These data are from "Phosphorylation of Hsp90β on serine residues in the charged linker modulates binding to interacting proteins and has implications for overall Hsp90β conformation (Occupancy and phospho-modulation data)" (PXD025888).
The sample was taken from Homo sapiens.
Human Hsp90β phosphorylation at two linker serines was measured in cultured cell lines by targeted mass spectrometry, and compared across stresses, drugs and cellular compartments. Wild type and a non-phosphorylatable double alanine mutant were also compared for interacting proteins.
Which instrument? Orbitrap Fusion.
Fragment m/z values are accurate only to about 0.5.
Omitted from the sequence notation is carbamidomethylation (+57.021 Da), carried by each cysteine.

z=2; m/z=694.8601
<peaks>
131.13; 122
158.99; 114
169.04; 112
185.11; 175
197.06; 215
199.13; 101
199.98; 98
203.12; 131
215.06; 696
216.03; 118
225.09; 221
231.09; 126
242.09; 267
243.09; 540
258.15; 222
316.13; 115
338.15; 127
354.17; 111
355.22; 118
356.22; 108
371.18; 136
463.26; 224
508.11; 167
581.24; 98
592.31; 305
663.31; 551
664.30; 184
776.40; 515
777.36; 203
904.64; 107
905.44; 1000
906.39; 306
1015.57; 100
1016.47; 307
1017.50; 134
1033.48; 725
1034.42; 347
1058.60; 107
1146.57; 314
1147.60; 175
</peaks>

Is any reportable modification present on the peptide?
Yes, a heavy SILAC label on R11.

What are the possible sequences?
ELLQELAEFMR(+10.01)
Confidence: very strong, 99%

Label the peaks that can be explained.
- y1, 185.11
- a2, 215.06
- b2-H2O, 225.09
- b2, 243.09
- y2, 316.13
- b3-H2O, 338.15
- b3, 356.22
- y3, 463.26
- y4, 592.31
- y5, 663.31
- y5 iso1, 664.30
- y6, 776.40
- y6 iso1, 777.36
- y7, 905.44
- y7 iso1, 906.39
- y8-H2O, 1015.57
- y8-NH3, 1016.47
- y8-NH3 iso1, 1017.50
- y8, 1033.48
- y8 iso1, 1034.42
- y9, 1146.57
- y9 iso1, 1147.60